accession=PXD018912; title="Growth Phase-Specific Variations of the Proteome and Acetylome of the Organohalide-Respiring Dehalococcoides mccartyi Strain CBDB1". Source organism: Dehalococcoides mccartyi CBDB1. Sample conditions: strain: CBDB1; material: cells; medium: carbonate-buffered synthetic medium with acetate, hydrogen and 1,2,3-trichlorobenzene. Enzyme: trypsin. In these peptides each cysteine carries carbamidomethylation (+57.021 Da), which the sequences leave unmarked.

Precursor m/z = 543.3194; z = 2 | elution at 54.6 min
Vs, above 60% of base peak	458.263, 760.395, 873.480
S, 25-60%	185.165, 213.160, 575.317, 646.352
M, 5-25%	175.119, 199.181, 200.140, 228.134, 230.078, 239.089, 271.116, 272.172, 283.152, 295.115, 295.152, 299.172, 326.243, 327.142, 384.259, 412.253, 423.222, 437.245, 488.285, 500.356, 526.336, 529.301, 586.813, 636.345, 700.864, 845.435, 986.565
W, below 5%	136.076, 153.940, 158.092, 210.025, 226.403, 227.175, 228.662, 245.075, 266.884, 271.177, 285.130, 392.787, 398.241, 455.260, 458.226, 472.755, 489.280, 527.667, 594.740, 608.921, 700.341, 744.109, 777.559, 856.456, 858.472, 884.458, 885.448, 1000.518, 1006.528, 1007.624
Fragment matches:
y1 +R: 175.119
y4 +ALE: 488.285
y5 +S: 575.317
y6 +A: 646.352
y7 +N: 760.395
y8 +I: 873.480
y8^2: 437.245
y9 +L: 986.565
b2 +VL: 213.160
b3 +I: 326.243
y1-NH3: 158.092
y8-NH3: 856.456
a2: 185.165
internal LI-CO: 199.181
internal IN-CO: 200.140
internal LI: 227.175
internal IN: 228.134
internal INA: 299.172
internal LINA: 412.253
Peptide: VLINASALER (prob. 99%)
Mods: none
Theoretical neutral mass: 1084.6241 Da
Share of listed intensity explained: 53%
Protein: RING-type E3 ubiquitin transferase (cbdbA126, A0A916KLH6)
Taxon: Dehalococcoides mccartyi
Observed mass: 1084.624 Da